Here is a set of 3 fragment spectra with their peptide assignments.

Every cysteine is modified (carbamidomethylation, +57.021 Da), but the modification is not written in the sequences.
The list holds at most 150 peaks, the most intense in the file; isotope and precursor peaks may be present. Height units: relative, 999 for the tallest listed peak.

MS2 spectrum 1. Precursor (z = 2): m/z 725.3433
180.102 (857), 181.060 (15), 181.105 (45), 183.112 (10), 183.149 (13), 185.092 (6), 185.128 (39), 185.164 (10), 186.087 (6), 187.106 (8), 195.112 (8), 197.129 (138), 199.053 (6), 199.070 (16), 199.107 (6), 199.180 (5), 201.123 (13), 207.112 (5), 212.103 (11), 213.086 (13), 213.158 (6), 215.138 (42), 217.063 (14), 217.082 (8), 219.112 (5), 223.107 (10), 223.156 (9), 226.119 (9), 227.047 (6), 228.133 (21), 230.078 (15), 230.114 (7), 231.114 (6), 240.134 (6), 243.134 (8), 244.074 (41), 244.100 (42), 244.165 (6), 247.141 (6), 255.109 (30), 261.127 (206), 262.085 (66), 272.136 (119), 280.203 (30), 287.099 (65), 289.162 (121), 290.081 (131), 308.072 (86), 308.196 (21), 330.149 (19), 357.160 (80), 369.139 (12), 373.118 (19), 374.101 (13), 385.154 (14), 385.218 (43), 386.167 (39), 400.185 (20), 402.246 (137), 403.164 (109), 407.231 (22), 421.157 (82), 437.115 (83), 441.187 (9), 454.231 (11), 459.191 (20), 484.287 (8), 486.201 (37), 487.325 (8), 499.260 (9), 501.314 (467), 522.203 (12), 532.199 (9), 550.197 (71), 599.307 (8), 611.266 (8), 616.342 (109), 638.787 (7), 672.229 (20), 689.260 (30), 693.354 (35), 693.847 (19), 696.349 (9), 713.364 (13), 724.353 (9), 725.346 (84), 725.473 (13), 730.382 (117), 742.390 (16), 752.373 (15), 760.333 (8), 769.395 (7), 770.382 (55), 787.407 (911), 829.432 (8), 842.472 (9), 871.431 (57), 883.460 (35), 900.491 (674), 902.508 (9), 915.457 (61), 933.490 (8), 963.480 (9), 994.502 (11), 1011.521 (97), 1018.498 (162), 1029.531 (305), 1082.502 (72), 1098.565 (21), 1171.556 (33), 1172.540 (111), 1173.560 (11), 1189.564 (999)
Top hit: LM(+15.99)CELGNDVINR
Confidence: very strong
Runners-up: -
Chemical formula: C58H100N18O21S2
Theoretical neutral mass: 1448.6752 Da
Cleavages seen: 9 of 11
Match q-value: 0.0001
Protein's organism: Homo sapiens
Precursor neutral mass: 1448.672 Da
Assigned peaks: [(289.162, "y2"), (402.246, "y3"), (501.314, "y4"), (616.342, "y5"), (730.382, "y6"), (787.407, "y7"), (900.491, "y8"), (1029.531, "y9"), (1189.564, "y10"), (261.127, "b2"), (421.157, "b3"), (550.197, "b4"), (272.136, "y2-NH3"), (385.218, "y3-NH3"), (484.287, "y4-NH3"), (713.364, "y6-NH3"), (769.395, "y7-H2O"), (770.382, "y7-NH3"), (883.460, "y8-NH3"), (1011.521, "y9-H2O"), (1171.556, "y10-H2O"), (1172.540, "y10-NH3"), (197.129, "b2-CH4SO"), (357.160, "b3-CH4SO"), (486.201, "b4-CH4SO"), (522.203, "a4"), (725.346, "p 2+"), (185.164, "internal VI-CO"), (213.158, "internal VI"), (215.138, "internal EL-CO"), (228.133, "internal IN"), (230.078, "internal ND"), (243.134, "internal EL"), (262.085, "internal CE-CO"), (287.099, "internal GND"), (290.081, "internal CE"), (308.072, "internal M(+15.99)C"), (385.154, "internal CEL-H2O"), (386.167, "internal GNDV"), (400.185, "internal LGND"), (403.164, "internal CEL"), (437.115, "internal M(+15.99)CE")]

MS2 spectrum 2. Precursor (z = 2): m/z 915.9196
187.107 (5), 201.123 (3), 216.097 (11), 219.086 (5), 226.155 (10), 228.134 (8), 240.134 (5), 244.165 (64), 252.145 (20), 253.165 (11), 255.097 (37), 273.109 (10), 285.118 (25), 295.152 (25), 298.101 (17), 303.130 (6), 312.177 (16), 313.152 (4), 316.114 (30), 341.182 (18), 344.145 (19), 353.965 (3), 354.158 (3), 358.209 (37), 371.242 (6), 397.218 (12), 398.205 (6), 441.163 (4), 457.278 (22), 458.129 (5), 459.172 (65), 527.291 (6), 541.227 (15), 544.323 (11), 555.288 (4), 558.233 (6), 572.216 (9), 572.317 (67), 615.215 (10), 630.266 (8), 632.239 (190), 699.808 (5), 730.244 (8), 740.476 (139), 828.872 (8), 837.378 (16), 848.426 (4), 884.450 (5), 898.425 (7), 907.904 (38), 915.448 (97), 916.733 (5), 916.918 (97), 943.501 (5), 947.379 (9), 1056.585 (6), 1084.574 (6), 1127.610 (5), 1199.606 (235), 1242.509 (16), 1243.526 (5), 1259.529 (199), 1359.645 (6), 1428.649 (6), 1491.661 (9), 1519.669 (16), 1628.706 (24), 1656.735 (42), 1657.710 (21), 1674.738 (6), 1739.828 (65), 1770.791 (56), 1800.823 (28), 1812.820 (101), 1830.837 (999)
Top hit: SAGSLRPSQSLDCCHR
Confidence: strong
Runners-up: -
Chemical formula: C71H119N27O26S2
Theoretical neutral mass: 1829.8261 Da
Cleavages seen: 9 of 15
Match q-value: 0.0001
Protein's organism: Homo sapiens
Precursor neutral mass: 1829.825 Da
Assigned peaks: [(312.177, "y2"), (632.239, "y4"), (947.379, "y7"), (1259.529, "y10"), (630.266, "y10 2+"), (216.097, "b3"), (303.130, "b4"), (572.317, "b6"), (884.450, "b9"), (1084.574, "b11"), (1199.606, "b12"), (1359.645, "b13"), (1519.669, "b14"), (1656.735, "b15"), (828.872, "b15 2+"), (295.152, "y2-NH3"), (615.215, "y4-NH3"), (730.244, "y5-NH3"), (1242.509, "y10-NH3"), (699.808, "y11-NH3 2+"), (285.118, "b4-H2O"), (398.205, "b5-H2O"), (555.288, "b6-NH3"), (544.323, "a6"), (1056.585, "a11"), (1830.837, "p"), (313.152, "internal PSQ"), (458.129, "internal CCH")]

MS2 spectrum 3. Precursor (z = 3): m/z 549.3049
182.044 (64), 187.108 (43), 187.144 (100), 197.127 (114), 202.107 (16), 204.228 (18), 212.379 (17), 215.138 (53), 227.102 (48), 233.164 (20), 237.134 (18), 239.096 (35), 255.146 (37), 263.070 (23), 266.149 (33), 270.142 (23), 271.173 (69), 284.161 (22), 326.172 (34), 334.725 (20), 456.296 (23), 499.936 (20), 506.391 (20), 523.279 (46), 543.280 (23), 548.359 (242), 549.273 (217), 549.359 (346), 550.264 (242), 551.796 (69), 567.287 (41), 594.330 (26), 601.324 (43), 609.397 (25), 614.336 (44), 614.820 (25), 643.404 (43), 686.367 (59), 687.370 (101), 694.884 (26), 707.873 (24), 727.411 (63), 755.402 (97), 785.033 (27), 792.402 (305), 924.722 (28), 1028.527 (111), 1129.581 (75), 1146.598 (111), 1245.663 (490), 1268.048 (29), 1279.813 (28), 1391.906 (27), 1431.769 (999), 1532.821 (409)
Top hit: LTSVVTPRPFGSQTR
Confidence: strong
Runners-up: -
Chemical formula: C72H120N22O22
Theoretical neutral mass: 1644.8948 Da
Cleavages seen: 6 of 14
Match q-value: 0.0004
Protein's organism: Homo sapiens
Precursor neutral mass: 1644.893 Da
Assigned peaks: [(792.402, "y7"), (523.279, "y9 2+"), (1146.598, "y10"), (1245.663, "y11"), (1431.769, "y13"), (1532.821, "y14"), (215.138, "b2"), (1028.527, "y9-NH3"), (1129.581, "y10-NH3"), (614.336, "y11-H2O 2+"), (614.820, "y11-NH3 2+"), (707.873, "y13-NH3 2+"), (197.127, "b2-H2O"), (284.161, "b3-H2O"), (187.144, "a2"), (187.108, "internal SV")]

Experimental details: Sample source (organism): Homo sapiens. Proteolysis: trypsin. The measurements were made on Q Exactive. Processing: isotope clusters collapsed and converted to charge 1; other peaks left as measured.